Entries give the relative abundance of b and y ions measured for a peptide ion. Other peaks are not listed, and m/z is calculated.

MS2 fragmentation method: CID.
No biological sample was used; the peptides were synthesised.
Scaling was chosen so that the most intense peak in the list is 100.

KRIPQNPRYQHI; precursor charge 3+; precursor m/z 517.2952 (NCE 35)
199.113|1 = y3++, 248.174|1 = b4++
269.161|6 = y2, 285.203|1 = b2
312.203|1 = b5++, 358.696|1 = y5++
369.224|1 = b6++, 397.219|1 = y3
398.287|3 = b3, 407.222|3 = y6++
464.243|77 = y7++, 495.801|15 = b8++
528.273|1 = y8++, 560.283|2 = y4
576.799|3 = y9++, 577.333|7 = b9++
623.399|5 = b5, 633.341|19 = y10++
641.362|100 = b10++, 709.892|89 = b11++
711.392|25 = y11++, 716.384|2 = y5
737.442|3 = b6, 813.437|2 = y6
834.494|1 = b7, 927.480|1 = y7
990.596|1 = b8, 1055.538|1 = y8
1152.591|1 = y9, 1153.659|1 = b9

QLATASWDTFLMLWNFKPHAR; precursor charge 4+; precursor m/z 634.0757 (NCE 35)
192.111|1 = y3++, 203.459|1 = y5+++
242.150|7 = b2, 246.156|4 = y2
252.482|2 = y6+++, 290.496|1 = y7+++
313.187|4 = b3, 352.523|2 = y8+++
378.219|5 = y6++, 383.215|4 = y3
390.217|8 = y9+++, 414.235|5 = b4
435.241|10 = y7++, 471.592|10 = y11+++
480.268|15 = y4, 485.272|9 = b5
520.615|21 = y12+++, 528.280|44 = y8++
554.298|30 = y13+++, 572.304|16 = b6
584.822|37 = y9++, 592.640|21 = y14+++
608.363|28 = y5, 650.343|76 = y10++
654.666|18 = y15+++, 683.677|50 = y16+++
706.885|100 = y11++, 707.356|100 = y17+++
741.039|22 = y18+++, 755.431|4 = y6
758.383|33 = b7, 763.382|10 = b19+++
764.718|34 = y19+++, 780.419|27 = y12++
802.412|16 = y20+++, 830.943|26 = y13++
869.474|6 = y7, 873.410|10 = b8
888.456|30 = y14++, 974.458|4 = b9
981.496|9 = y15++, 1025.012|5 = y16++
1027.514|2 = b17++, 1055.553|1 = y8
1076.040|1 = b18++, 1111.054|1 = y18++
1121.526|7 = b10, 1144.570|1 = b19++
1146.573|1 = y19++, 1168.637|2 = y9
1234.610|1 = b11, 1365.651|1 = b12

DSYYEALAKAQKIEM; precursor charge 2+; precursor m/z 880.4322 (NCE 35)
279.101|1 = y2, 366.130|9 = b3
392.185|4 = y3, 424.239|2 = y7++
516.299|1 = y9++, 520.280|19 = y4
521.248|3 = b9++, 529.193|8 = b4
551.818|8 = y10++, 556.767|1 = b10++
616.339|3 = y11++, 648.339|10 = y5
658.235|11 = b5, 684.843|8 = b12++
697.871|8 = y12++, 719.376|33 = y6
729.273|32 = b6, 741.385|100 = b13++
779.403|13 = y13++, 822.919|41 = y14++
842.357|30 = b7, 847.471|46 = y7
913.394|38 = b8, 918.508|55 = y8
1031.592|29 = y9, 1041.489|4 = b9
1102.629|32 = y10, 1112.526|23 = b10
1231.672|17 = y11, 1240.584|44 = b11
1368.679|28 = b12, 1394.735|6 = y12
1481.763|10 = b13, 1557.798|1 = y13
1610.806|1 = b14

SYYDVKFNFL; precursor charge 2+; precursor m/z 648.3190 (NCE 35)
251.103|35 = b2, 279.170|17 = y2
384.226|1 = y6++, 393.213|3 = y3
414.166|14 = b3, 452.216|1 = b7++
509.237|3 = b8++, 523.271|31 = y8++
529.193|19 = b4, 540.282|13 = y4
582.772|58 = b9++, 604.803|6 = y9++
628.261|57 = b5, 668.377|59 = y5
756.356|7 = b6, 767.445|25 = y6
882.472|47 = y7, 903.425|7 = b7
1017.468|26 = b8, 1045.535|100 = y8
1164.536|19 = b9, 1208.599|1 = y9